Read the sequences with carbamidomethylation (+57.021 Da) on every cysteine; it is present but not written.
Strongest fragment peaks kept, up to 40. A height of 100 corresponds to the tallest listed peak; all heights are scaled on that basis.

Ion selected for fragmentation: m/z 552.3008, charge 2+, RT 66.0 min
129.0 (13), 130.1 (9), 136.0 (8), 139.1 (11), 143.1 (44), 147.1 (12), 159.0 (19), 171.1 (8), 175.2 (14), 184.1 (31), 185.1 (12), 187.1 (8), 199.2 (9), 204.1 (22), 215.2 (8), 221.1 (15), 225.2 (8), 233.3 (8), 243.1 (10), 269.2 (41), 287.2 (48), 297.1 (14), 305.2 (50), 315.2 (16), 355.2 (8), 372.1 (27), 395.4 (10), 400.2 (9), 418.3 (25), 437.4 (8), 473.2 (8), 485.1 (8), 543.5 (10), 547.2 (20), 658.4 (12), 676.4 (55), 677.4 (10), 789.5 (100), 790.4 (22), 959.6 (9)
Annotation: 129.0 = y1-H2O | 147.1 = y1 | 184.1 = b3-H2O | 187.1 = y2-NH3 | 204.1 = y2 | 287.2 = a4 or y3-H2O | 297.1 = b4-H2O | 305.2 = y3 | 315.2 = b4 | 395.4 = y7(2+) | 418.3 = y4 | 543.5 = p-H2O(2+) | 547.2 = y5 | 658.4 = y6-H2O or a7 | 676.4 = y6 | 677.4 = y6 isotope | 789.5 = y7 | 790.4 = y7 isotope | 959.6 = y9
Best candidate: GSGIIEELTGK
Chance of being right: 99%
Calculated monoisotopic mass: 1102.5870 Da | Mass error: +0.0 ppm | Share of listed intensity explained: 63% | Cleavages seen: 8 of 10 | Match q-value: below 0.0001 | From protein: Methanol:N,N-dimethyl-4-nitrosoaniline oxidoreductase (MSMEI_6081, I7GAD7) | Location: 53-63 | Protein's organism: Mycolicibacterium smegmatis | Precursor neutral mass: 1102.587 Da

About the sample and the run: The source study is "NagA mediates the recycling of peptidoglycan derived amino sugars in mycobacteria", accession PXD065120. The sample analysed here came from Mycolicibacterium smegmatis. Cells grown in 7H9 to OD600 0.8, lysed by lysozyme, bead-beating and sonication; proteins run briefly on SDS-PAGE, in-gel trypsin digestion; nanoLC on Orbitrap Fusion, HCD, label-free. Recorded for this sample: material: whole cells; medium: Middlebrook 7H9; time: mid-exponential phase (OD600 0.8); genotype: nagA deletion mutant. Proteins were subjected to digestion with trypsin. Recorded on Orbitrap Fusion. Fragments were measured at unit resolution, so match them within 0.5 m/z.